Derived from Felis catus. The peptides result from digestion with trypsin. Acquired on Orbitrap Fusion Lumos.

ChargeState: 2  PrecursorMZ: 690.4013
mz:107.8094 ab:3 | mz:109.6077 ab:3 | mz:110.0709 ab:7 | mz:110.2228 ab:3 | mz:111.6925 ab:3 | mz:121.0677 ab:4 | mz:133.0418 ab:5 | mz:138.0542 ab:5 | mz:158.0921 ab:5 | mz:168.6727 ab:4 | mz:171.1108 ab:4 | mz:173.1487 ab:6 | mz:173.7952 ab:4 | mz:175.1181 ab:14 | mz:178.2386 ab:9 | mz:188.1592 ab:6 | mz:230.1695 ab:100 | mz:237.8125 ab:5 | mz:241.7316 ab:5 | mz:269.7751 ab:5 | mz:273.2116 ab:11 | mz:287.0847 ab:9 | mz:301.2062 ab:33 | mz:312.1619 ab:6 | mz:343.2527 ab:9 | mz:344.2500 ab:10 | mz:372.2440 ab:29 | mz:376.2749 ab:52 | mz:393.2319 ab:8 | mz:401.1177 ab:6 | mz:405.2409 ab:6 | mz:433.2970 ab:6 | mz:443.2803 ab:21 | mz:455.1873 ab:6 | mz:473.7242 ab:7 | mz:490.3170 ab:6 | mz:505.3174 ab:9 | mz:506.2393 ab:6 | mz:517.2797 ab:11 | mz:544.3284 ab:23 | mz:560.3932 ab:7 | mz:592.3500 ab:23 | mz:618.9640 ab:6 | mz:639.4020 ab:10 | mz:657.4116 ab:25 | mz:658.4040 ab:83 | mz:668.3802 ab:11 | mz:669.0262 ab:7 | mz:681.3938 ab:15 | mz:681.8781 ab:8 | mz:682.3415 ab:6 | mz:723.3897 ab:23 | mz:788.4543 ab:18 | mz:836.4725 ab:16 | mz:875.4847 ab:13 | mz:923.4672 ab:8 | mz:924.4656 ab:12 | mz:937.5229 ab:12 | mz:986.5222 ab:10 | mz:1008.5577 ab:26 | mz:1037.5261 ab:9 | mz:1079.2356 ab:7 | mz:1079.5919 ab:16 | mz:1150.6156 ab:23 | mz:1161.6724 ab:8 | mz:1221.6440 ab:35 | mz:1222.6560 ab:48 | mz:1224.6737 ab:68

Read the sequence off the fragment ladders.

The neutral mass is 1378.788 Da for the 2+ precursor at m/z 690.4013.

y ions read from the C-terminal end; the starting point is water plus a proton (19.018):
y1 376.2749: +357.2571 = K(+229.16)
y2 505.3174: +129.0425 = E
y3 592.3500: +87.0326 = S
y4 723.3897: +131.0397 = M
y5 836.4725: +113.0828 = L/I
y6 937.5229: +101.0504 = T
y7 1008.5577: +71.0348 = A
y8 1079.5919: +71.0342 = A
Subtract the last y ion from the whole peptide (MH+): 300.20 = A with the terminal +229.16

Reading the b ions from the N-terminus, with a proton (1.007) as the start:
b1 301.2062: +300.1989 = A with the terminal +229.16
b2 372.2440: +71.0378 = A
b3 443.2803: +71.0363 = A
b4 544.3284: +101.0481 = T
b5 657.4116: +113.0832 = L/I
b6 788.4543: +131.0427 = M
b7 875.4847: +87.0304 = S
MH+ minus water minus the last b ion: 486.30 = possibly E + K(+229.16) (order not shown)

Answer: the peptide is (+229.16)-AAATLMSEK(+229.16), with calculated mass 1378.790 Da. The masses do not tell L from I, so that choice is not read from the ladders.

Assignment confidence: 99%
Annotated peaks: 230.1695 -> cleaved tag, 273.2116 -> a1, 301.2062 -> b1, 344.2500 -> a2, 372.2440 -> b2, 376.2749 -> y1, 443.2803 -> b3, 505.3174 -> y2, 544.3284 -> b4, 592.3500 -> y3, 639.4020 -> b5-H2O, 657.4116 -> b5, 681.3938 -> prec-H2O(2+), 723.3897 -> y4, 788.4543 -> b6, 836.4725 -> y5, 875.4847 -> b7, 937.5229 -> y6, 986.5222 -> b8-H2O, 1008.5577 -> y7, 1079.5919 -> y8